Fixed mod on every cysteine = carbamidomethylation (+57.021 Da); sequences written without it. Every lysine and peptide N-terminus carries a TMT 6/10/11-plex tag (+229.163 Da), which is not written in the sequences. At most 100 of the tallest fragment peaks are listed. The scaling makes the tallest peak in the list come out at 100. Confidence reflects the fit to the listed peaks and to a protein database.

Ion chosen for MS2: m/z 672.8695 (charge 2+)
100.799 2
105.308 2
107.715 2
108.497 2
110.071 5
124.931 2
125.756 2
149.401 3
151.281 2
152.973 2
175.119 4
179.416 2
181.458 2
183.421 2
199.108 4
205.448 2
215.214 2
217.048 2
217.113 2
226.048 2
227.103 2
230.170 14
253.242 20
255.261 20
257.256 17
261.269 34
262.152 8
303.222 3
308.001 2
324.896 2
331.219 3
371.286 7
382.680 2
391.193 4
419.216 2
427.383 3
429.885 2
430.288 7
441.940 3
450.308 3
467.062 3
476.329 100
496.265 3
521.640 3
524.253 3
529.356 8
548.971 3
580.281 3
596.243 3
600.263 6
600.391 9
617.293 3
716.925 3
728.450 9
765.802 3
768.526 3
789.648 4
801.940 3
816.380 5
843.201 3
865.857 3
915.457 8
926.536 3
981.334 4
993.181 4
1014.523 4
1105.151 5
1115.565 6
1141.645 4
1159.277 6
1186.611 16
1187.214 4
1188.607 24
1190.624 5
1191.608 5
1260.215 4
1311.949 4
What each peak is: 175.119 = y1; 230.170 = intact tag; 262.152 = y2; 303.222 = a1; 331.219 = b1; 391.193 = y3; 430.288 = b2; 529.356 = b3; 600.263 = y5-17; 600.391 = b4; 617.293 = y5; 728.450 = b5; 816.380 = y7; 915.457 = y8; 1014.523 = y9
Shortlist:
  TVVAQPEESR (99%)
Modifications: only the fixed ones
Elemental formula: C54[13C]4H98N15[15N]O20
Monoisotopic mass: 1343.7248 Da
Error: -0.3 ppm
Explained intensity: 19%
Cleavages seen: 8 of 9
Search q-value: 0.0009
Stretches of unproven order: P6-E7

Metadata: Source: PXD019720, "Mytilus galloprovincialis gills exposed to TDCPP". Taxon: Mytilus galloprovincialis. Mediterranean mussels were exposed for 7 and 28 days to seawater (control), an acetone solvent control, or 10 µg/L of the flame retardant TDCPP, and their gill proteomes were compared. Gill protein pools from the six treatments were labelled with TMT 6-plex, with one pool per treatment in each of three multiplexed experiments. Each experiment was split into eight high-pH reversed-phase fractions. Sample conditions: run type: fraction series; material: gills; mixed conditions: control, solvent control (acetone) and TDCPP 10 µg/L at 7 and 28 days; extract: high pH reversed-phase peptide fraction; fraction: fraction 1. Protein digestion was performed with trypsin. Instrument for these spectra: LTQ Orbitrap Elite.